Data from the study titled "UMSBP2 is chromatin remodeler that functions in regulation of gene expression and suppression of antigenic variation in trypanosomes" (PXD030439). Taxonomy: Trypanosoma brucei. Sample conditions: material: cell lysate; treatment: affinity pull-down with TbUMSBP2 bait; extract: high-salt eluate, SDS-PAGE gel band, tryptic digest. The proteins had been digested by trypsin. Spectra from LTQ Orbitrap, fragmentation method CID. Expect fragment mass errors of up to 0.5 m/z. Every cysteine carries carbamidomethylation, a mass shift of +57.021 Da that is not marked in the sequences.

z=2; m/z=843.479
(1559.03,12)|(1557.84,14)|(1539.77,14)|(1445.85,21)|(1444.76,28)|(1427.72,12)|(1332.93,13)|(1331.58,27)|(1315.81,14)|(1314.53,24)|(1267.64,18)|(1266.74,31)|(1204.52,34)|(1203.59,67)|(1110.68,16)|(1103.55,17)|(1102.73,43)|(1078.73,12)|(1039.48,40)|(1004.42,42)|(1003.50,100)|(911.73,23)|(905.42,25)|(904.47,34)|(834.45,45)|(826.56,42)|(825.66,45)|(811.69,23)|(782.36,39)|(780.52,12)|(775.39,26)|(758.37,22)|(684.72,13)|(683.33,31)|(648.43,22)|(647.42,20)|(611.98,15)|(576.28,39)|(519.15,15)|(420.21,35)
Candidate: KILQTVVEQAGVSADK
Chance of being right: 0.99
Modifications: none; Formula: C73H128N20O25; Matched intensity: 77%; Bonds covered: 13 of 15; Source protein: histidine--tRNA ligase (Tb06.4M18.280, Q584V0); Order not fixed by the main ion series: S13-D15
Matched peaks:
| m/z | ion |
|---|---|
| 420.21 | y4 |
| 519.15 | y5 |
| 576.28 | y6 |
| 647.42 | y7 |
| 683.33 | b6 |
| 758.37 | y8-NH3 |
| 775.39 | y8 |
| 782.36 | b7 |
| 834.45 | precursor-H2O²⁺ |
| 904.47 | y9 |
| 905.42 | y9+i |
| 1003.50 | y10 |
| 1004.42 | y10+i |
| 1039.48 | b9 |
| 1102.73 | y11 |
| 1103.55 | y11+i |
| 1110.68 | b10 |
| 1203.59 | y12 |
| 1204.52 | y12+i |
| 1266.74 | b12 |
| 1267.64 | b12+i |
| 1331.58 | y13 |
| 1427.72 | y14-NH3 |
| 1444.76 | y14 |
| 1445.85 | y14+i |
| 1539.77 | b15 |
| 1557.84 | y15 |
| 1559.03 | y15+i |